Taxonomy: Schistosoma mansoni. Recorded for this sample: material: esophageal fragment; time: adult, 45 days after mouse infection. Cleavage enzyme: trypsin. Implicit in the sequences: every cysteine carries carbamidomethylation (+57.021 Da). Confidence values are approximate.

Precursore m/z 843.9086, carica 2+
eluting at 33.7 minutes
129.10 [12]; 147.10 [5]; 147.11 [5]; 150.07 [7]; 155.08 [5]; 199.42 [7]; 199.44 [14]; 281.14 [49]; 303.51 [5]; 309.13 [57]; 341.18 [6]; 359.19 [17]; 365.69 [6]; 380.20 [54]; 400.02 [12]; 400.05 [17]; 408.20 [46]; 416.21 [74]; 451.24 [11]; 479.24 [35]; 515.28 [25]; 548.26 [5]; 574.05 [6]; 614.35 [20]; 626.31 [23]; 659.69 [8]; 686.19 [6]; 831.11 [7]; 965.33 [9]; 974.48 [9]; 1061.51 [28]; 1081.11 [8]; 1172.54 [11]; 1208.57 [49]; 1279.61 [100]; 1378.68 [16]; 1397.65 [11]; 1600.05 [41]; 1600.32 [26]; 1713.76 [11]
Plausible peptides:
- GGGHVAFSGTSDVVGPDK, probability 99%
Modified residues: none | Elemental formula: C72H111N21O26 | Mass error: +1.0 ppm | Share of listed intensity explained: 76% | Bonds covered: 10 of 17 | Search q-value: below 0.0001 | Protein: Calcium-transporting ATPase (A0A5K4FAG2) | Taxon: Schistosoma mansoni | Observed mass: 1685.803 Da
Peaks accounted for:
| m/z | ion |
|---|---|
| 129.10 | y1-H2O |
| 147.11 | y1 |
| 155.08 | int. GP |
| 281.14 | a4 |
| 309.13 | b4 |
| 341.18 | y3-H2O |
| 359.19 | y3 |
| 380.20 | a5 |
| 408.20 | b5 |
| 416.21 | y4 |
| 451.24 | a6 |
| 479.24 | b6 |
| 515.28 | y5 |
| 614.35 | y6 |
| 626.31 | b7 |
| 974.48 | y10 |
| 1061.51 | y11 |
| 1172.54 | b13 |
| 1208.57 | y12 |
| 1279.61 | y13 |
| 1378.68 | y14 |